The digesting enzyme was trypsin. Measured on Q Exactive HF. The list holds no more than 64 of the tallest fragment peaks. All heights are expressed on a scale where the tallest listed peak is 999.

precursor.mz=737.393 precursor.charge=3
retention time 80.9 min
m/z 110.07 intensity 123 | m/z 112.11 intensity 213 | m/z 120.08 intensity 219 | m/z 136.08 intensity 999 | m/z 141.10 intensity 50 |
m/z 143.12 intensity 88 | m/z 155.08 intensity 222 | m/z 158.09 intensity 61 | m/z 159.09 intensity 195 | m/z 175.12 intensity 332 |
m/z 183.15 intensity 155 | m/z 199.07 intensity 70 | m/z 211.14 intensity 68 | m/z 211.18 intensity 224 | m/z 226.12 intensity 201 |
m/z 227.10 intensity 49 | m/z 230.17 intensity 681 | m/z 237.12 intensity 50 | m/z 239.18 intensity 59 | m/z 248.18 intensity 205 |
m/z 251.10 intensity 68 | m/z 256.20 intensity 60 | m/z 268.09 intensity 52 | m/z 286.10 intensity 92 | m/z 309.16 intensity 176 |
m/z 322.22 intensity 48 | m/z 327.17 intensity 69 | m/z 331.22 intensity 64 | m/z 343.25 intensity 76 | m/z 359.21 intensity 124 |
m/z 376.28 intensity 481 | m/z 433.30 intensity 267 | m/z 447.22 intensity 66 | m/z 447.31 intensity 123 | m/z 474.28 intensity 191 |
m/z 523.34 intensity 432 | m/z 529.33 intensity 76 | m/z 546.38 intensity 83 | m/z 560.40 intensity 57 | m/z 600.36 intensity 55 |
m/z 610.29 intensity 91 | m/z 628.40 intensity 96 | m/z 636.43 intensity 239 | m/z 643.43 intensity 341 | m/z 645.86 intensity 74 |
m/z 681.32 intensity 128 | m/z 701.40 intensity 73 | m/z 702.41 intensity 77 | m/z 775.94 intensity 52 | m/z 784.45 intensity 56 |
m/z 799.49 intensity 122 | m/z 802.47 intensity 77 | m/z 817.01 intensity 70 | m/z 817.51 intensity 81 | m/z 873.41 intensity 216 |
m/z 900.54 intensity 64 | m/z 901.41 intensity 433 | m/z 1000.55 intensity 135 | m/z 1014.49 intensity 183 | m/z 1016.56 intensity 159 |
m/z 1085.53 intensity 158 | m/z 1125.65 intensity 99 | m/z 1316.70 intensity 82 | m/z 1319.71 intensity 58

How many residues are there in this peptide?
Residues: 16.

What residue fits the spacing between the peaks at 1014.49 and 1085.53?
The separation is 71.04, consistent with alanine (A) at residue mass 71.04.

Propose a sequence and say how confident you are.
(+229.16)-GC(+57.02)YAGYLAPGATYLFK(+229.16)
Est. probability: 99%

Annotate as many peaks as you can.
120.08 imm(F) | 136.08 imm(Y) | 226.12 int. APG | 230.17 whole tag | 327.17 int. PGAT | 376.28 y_1 | 447.22 b_2 | 523.34 y_2 | 610.29 b_3 | 636.43 y_3 | 681.32 b_4 | 799.49 y_4 | 873.41 a_6 | 900.54 y_5 | 901.41 b_6 | 1014.49 b_7 | 1085.53 b_8 | 1125.65 y_8
Probably mixed in: (+229.16)-ELQTIADLWR, 2+, precursor 737.42. Ions: 175.12 y_1 | 474.28 y_3 | 600.36 b_3 | 701.40 b_4 | 1000.55 b_7